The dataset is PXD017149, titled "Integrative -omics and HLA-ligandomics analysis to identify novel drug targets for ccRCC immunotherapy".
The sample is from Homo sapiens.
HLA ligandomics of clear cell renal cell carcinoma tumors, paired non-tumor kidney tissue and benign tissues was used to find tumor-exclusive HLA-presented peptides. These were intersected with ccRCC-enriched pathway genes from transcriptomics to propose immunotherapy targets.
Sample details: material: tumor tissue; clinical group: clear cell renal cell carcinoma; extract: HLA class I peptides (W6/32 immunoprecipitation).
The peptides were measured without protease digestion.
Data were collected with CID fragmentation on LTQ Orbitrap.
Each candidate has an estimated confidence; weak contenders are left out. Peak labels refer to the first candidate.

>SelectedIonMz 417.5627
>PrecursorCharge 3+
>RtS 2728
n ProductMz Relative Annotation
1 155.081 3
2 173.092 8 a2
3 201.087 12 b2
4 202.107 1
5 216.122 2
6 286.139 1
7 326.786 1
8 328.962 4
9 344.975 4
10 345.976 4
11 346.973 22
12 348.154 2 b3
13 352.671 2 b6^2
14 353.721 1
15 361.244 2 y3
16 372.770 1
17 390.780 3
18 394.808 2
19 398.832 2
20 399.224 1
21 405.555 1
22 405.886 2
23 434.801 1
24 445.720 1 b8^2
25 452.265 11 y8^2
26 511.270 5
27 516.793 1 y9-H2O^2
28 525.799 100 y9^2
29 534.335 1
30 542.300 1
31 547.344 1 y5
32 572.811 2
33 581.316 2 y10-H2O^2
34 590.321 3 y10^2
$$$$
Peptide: AEFAERSVTKL (prob. 99%)
Modified residues: none
Error: -0.3 ppm
Explained intensity: 68%
Protein: Tropomyosin alpha-1 chain (TPM1, P09493)
Location: 239-249
Taxon: Homo sapiens